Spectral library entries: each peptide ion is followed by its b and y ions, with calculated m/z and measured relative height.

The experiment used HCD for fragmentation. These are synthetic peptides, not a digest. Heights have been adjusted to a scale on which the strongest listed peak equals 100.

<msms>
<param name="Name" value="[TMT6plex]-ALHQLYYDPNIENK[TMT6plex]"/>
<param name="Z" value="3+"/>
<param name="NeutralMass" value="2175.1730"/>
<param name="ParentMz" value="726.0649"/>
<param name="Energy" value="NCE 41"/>
<mz>276.179 301.207 340.208 376.276 396.750 414.291 478.282 490.319 551.350 617.327 619.361 679.409 732.445 792.493 846.488 943.541 955.556 1058.568 1233.646</mz>
<intensity>18 25 100 21 21 57 3 28 77 3 29 23 10 9 6 15 4 2 2</intensity>
<assignment>"b3++" "b1" "b4++" "y1" "b5++" "b2" "b6++" "y2" "b3" "b8++" "y3" "b4" "y4" "b5" "y5" "y6" "b6" "y7" "b8"</assignment>
</msms>

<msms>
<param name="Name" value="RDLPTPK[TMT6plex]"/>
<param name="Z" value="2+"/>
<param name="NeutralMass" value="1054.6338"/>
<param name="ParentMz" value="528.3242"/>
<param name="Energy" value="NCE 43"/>
<mz>272.135 336.218 376.276 385.219 473.328 482.272 574.376 583.320 671.429 680.373 784.513</mz>
<intensity>62 3 19 14 100 1 9 6 28 3 9</intensity>
<assignment>"b2" "y4++" "y1" "b3" "y2" "b4" "y3" "b5" "y4" "b6" "y5"</assignment>
</msms>

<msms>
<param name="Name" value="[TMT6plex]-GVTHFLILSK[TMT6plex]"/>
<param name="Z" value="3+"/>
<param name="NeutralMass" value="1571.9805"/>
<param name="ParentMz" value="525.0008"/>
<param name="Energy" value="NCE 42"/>
<mz>287.192 312.687 376.276 386.221 386.260 442.763 463.308 487.308 576.392 624.367 689.476 771.435 802.560 884.519 949.628</mz>
<intensity>4 100 21 30 13 7 56 79 49 53 24 5 9 1 1</intensity>
<assignment>"b1" "b4++" "y1" "b5++" "b2" "b6++" "y2" "b3" "y3" "b4" "y4" "b5" "y5" "b6" "y6"</assignment>
</msms>

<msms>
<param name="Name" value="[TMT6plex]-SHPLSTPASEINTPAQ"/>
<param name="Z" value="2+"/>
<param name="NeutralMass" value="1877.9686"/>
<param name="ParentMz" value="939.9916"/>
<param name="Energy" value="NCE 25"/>
<mz>147.076 218.114 315.166 317.202 416.214 454.261 510.787 530.257 554.303 618.825 643.341 664.398 675.367 732.388 751.430 782.912 831.438 852.478 866.957 1020.568 1027.505 1107.600 1236.642 1349.726 1425.722 1463.769 1564.817</mz>
<intensity>16 8 100 2 17 15 3 5 2 22 2 6 16 21 5 35 2 19 10 5 5 3 9 11 1 8 13</intensity>
<assignment>"y1" "y2" "y3" "b1" "y4" "b2" "b8++" "y5" "b9++" "b10++" "y6" "b4" "b11++" "b12++" "b5" "b13++" "b14++" "b6" "b15++" "b8" "y10" "b9" "b10" "b11" "y14" "b12" "b13"</assignment>
</msms>